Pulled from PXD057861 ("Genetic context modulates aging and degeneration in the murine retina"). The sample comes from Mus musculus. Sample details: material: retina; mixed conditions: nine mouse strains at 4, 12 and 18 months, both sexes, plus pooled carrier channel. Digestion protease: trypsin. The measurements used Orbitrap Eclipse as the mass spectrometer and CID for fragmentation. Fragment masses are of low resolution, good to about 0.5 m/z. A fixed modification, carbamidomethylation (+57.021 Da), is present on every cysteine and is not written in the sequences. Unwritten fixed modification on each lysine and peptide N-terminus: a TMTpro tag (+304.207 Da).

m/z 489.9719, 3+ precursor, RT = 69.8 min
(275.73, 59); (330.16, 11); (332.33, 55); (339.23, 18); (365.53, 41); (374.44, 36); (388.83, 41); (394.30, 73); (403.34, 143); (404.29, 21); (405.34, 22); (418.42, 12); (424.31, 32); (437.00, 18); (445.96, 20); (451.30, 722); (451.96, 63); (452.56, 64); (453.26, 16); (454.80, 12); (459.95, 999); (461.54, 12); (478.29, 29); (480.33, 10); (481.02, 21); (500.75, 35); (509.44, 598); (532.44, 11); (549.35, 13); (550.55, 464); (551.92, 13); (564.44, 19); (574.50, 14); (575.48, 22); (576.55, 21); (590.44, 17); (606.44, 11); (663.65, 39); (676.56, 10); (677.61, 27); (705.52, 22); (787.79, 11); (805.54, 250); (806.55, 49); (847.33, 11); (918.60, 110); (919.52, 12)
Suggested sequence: LGDSQLVK - 90% / VQESGIVK - 5%
Calculated mass: 1466.8954 Da | Error: -1.0 ppm | Cleavages seen: 4 of 7 | Residues the ladder does not order: L1-S4
Peak annotations, taking the likeliest candidate:
| m/z | ion |
|---|---|
| 451.30 | y1 +K |
| 550.55 | y2 +V |
| 663.65 | y3 +L |
| 332.33 | y3²⁺ |
| 677.61 | b4 |
| 805.54 | b5 +Q |
| 403.34 | b5²⁺ |
| 918.60 | b6 +L |
| 459.95 | b6²⁺ |
| 509.44 | b7²⁺ +V |
| 394.30 | b5-H2O²⁺ |
| 806.55 | b5 isotope |
| 919.52 | b6 isotope |